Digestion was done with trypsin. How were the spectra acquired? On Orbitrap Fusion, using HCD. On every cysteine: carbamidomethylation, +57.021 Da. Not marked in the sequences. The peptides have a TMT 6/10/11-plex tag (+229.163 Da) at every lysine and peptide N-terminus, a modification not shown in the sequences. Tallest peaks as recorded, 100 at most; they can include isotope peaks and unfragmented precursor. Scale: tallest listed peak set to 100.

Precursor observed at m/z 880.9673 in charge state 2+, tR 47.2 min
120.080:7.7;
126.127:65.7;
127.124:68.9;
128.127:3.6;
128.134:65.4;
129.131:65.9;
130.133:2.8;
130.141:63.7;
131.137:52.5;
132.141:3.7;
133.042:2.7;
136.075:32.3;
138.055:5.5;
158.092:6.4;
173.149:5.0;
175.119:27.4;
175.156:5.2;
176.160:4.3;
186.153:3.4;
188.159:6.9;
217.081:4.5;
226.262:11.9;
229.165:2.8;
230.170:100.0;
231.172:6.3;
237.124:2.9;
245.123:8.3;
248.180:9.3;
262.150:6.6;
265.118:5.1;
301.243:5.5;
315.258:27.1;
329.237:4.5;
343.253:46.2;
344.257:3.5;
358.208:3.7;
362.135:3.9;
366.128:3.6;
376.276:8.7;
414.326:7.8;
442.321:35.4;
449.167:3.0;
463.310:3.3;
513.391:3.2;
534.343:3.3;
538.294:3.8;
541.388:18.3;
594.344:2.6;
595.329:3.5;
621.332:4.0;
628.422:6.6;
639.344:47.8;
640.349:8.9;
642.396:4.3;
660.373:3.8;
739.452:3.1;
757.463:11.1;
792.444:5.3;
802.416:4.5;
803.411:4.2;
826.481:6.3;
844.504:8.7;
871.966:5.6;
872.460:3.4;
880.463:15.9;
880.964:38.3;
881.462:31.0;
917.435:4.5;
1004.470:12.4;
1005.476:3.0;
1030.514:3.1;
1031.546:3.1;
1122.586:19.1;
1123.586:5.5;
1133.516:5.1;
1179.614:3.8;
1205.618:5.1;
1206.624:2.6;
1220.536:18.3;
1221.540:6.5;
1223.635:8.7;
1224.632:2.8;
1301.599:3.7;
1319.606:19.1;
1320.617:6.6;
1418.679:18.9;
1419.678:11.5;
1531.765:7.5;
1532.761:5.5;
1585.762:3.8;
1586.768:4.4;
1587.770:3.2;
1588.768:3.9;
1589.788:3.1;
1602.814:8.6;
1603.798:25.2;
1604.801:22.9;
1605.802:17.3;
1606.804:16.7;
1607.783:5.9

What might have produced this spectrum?
LVVSESYDTYISR
Estimated probability: 99%

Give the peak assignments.
- y1 +R, 175.119
- y2 +S, 262.150
- y4 +YI, 538.294
- y5 +T, 639.344
- y7 +YD, 917.435
- y8 +S, 1004.470
- y9 +E, 1133.516
- y10 +S, 1220.536
- y11 +V, 1319.606
- y12 +V, 1418.679
- b1 +L, 343.253
- b2 +V, 442.321
- b3 +V, 541.388
- b4 +S, 628.422
- b5 +E, 757.463
- b6 +S, 844.504
- b8 +YD, 1122.586
- b9 +T, 1223.635
- y1-NH3, 158.092
- y2-NH3, 245.123
- y3-NH3, 358.208
- y5-H2O, 621.332
- y11-H2O, 1301.599
- b5-H2O, 739.452
- b6-H2O, 826.481
- b9-H2O, 1205.618
- a1, 315.258
- a2, 414.326
- a3, 513.391
- parent-H2O^2, 871.966
- parent^2, 880.964
- internal SE, 217.081
- internal TY-CO, 237.124
- internal TY, 265.118
- internal SYD, 366.128
- Imm-Y, 136.075
- whole tag, 230.170
- tag reporter, 126.127
- tag reporter, 127.124
- tag reporter, 128.127
- tag reporter, 128.134
- tag reporter, 129.131
- tag reporter, 130.133
- tag reporter, 130.141
- tag reporter, 131.137
- tag reporter iso1, 132.141
- whole tag iso1, 231.172
- b1 iso1, 344.257
- y5 iso1, 640.349
- parent-H2O^2 iso1, 872.460
- parent^2 iso1, 881.462
- y8 iso1, 1005.476
- b8 iso1, 1123.586
- b9-H2O iso1, 1206.624
- y10 iso1, 1221.540
- b9 iso1, 1224.632
- y11 iso1, 1320.617
- y12 iso1, 1419.678